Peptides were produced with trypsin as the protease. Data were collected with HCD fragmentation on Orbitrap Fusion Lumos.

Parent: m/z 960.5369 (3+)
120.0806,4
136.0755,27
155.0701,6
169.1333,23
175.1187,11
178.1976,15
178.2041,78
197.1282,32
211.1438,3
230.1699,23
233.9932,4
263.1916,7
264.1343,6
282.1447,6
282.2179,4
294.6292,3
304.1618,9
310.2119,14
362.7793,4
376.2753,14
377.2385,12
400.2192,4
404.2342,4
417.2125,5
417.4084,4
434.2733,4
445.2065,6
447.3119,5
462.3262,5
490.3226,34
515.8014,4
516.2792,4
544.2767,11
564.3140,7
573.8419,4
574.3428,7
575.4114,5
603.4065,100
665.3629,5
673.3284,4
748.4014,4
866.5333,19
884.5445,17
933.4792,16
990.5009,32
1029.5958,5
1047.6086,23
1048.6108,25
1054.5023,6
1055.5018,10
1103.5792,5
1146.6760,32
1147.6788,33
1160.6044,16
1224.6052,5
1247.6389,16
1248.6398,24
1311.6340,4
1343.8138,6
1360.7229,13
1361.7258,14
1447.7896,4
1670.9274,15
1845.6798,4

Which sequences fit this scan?
1) (tmt)-FLLPPSYVPVILSGLGGQM(ox)TFIER 0.99

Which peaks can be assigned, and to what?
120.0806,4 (immonium F)
136.0755,27 (immonium Y)
155.0701,6 (unassigned)
169.1333,23 (unassigned)
175.1187,11 (y1)
178.1976,15 (unassigned)
178.2041,78 (unassigned)
197.1282,32 (unassigned)
211.1438,3 (unassigned)
230.1699,23 (tag ion)
233.9932,4 (unassigned)
263.1916,7 (unassigned)
264.1343,6 (int. PPS-18)
282.1447,6 (int. PPS)
282.2179,4 (unassigned)
294.6292,3 (unassigned)
304.1618,9 (y2)
310.2119,14 (int. PVI)
362.7793,4 (unassigned)
376.2753,14 (unassigned)
377.2385,12 (b1)
400.2192,4 (y3-17)
404.2342,4 (unassigned)
417.2125,5 (unassigned)
417.4084,4 (unassigned)
434.2733,4 (unassigned)
445.2065,6 (int. PPSY)
447.3119,5 (unassigned)
462.3262,5 (a2)
490.3226,34 (b2)
515.8014,4 (unassigned)
516.2792,4 (unassigned)
544.2767,11 (int. PPSYV)
564.3140,7 (y4)
573.8419,4 (unassigned)
574.3428,7 (unassigned)
575.4114,5 (a3)
603.4065,100 (b3)
665.3629,5 (y5)
673.3284,4 (unassigned)
748.4014,4 (y6-64)
866.5333,19 (b6-18)
884.5445,17 (b6)
933.4792,16 (y8-64)
990.5009,32 (y9-64)
1029.5958,5 (b7-18)
1047.6086,23 (b7)
1048.6108,25 (b7 iso1)
1054.5023,6 (y9)
1055.5018,10 (unassigned)
1103.5792,5 (y10-64)
1146.6760,32 (b8)
1147.6788,33 (b8 iso1)
1160.6044,16 (y11-64)
1224.6052,5 (y11)
1247.6389,16 (y12-64)
1248.6398,24 (y12-64 iso1)
1311.6340,4 (y12)
1343.8138,6 (unassigned)
1360.7229,13 (y13-64)
1361.7258,14 (y13-64 iso1)
1447.7896,4 (unassigned)
1670.9274,15 (unassigned)
1845.6798,4 (unassigned)

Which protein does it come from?
UDP-glucuronosyltransferase 2B17 (Ugt2b17, P17717), residues 188 to 211; it is shared, with other genes numbering 3.

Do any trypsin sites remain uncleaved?
No.

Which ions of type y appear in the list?
y1, y2, y4, y5, y9, y11 and y12.